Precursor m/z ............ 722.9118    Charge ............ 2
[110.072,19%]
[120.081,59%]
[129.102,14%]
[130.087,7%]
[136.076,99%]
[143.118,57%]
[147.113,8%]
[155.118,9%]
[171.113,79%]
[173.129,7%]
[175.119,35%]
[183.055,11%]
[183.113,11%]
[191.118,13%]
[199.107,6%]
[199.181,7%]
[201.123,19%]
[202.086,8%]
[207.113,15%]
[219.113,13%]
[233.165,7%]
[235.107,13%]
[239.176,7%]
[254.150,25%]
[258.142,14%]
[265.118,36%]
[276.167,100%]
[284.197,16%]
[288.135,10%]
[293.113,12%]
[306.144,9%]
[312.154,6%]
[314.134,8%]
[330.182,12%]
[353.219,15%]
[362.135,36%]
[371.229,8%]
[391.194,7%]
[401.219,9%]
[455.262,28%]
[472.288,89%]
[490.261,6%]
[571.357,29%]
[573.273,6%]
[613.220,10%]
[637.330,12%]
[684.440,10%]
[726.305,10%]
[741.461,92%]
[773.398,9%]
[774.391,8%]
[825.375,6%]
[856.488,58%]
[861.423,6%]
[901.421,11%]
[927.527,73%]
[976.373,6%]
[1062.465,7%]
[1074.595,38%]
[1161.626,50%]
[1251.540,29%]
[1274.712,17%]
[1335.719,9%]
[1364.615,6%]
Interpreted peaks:
  175.119 y1 +R
  472.288 y4 +PTV
  571.357 y5 +V
  684.440 y6 +L
  741.461 y7 +G
  856.488 y8 +D
  927.527 y9 +A
  1074.595 y10 +F
  1161.626 y11 +S
  1274.712 y12 +L
  171.113 b2 +AV
  284.197 b3 +L
  371.229 b4 +S
  455.262 y4-NH3
  353.219 b4-H2O
  143.118 a2
  173.129 LS-CO internal
  183.113 LS-H2O internal
  191.118 FA-CO internal
  199.107 PT internal
  201.123 LS internal
  207.113 SF-CO internal
  219.113 FA internal
  235.107 SF internal
  288.135 SFA-H2O internal
  306.144 SFA internal
  120.081 Imm-F
Best hit: AVLSFADGLVPTVR
Probability: 99%
Elemental formula: C66H109N17O19
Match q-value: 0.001
Observed mass: 1443.809 Da
Order not fixed by the main ion series: A1-V2, P11-V13

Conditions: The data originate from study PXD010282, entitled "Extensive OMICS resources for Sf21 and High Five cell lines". Species listed for the study: Spodoptera frugiperda and Trichoplusia ni. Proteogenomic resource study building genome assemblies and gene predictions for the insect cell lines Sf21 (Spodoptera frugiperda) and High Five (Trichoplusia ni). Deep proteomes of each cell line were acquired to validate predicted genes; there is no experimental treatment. The sample: strain: Sf21; material: cells; extract: tryptic peptides, high pH reversed-phase prefractionated; method: MaxQuant Andromeda peak list, HCD FTMS. The sample was digested using trypsin. The software merged each recognised isotope cluster into one peak at charge 1.